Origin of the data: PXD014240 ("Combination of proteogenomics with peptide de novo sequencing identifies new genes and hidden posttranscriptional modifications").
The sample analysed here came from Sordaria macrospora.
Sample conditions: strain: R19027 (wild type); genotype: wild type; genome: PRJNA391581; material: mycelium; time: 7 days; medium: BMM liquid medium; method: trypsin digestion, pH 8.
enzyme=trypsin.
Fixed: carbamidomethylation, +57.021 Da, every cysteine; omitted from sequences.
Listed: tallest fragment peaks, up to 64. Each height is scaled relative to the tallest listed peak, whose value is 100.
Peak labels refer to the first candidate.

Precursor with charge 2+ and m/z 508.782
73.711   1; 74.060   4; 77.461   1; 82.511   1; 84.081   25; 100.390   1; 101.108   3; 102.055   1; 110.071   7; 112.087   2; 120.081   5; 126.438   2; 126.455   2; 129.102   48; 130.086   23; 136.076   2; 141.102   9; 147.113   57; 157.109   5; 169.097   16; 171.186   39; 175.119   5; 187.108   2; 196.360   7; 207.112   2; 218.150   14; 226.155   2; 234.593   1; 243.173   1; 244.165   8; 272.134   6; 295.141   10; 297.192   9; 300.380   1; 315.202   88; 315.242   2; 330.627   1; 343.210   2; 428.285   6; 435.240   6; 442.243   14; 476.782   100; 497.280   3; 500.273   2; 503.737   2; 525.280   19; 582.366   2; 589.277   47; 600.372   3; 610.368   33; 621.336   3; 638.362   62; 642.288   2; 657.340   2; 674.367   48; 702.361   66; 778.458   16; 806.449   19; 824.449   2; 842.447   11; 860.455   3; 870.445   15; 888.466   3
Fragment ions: 147.113 (y1+), 218.150 (y2+), 315.202 (y3+), 428.285 (y4+), 860.455 (y8+), 272.134 (b2+), 442.243 (b4+), 589.277 (b5+), 295.141 (b5++), 702.361 (b6+), 870.445 (b8+), 129.102 (y1-H2O+), 130.086 (y1-NH3+), 297.192 (y3-H2O+), 842.447 (y8-H2O+), 525.280 (b5-CH4SO+), 638.362 (b6-CH4SO+), 806.449 (b8-CH4SO+), 343.210 (a3+), 674.367 (a6+), 476.782 (precursor-CH4SO++), 500.273 (precursor-NH3++), 141.102 (int. PA-CO), 169.097 (int. PA), 84.081 (Imm-K-NH3), 101.108 (Imm-K), 112.087 (Imm-R-NH3)
Peptide call: RDVAM(ox)LPAK 0.99
PTMs: oxidation on M5
Chemical formula: C43H77N13O13S
Explained intensity: 80%
Taxon: Sordaria macrospora
Order not shown by the fragments: V3-A4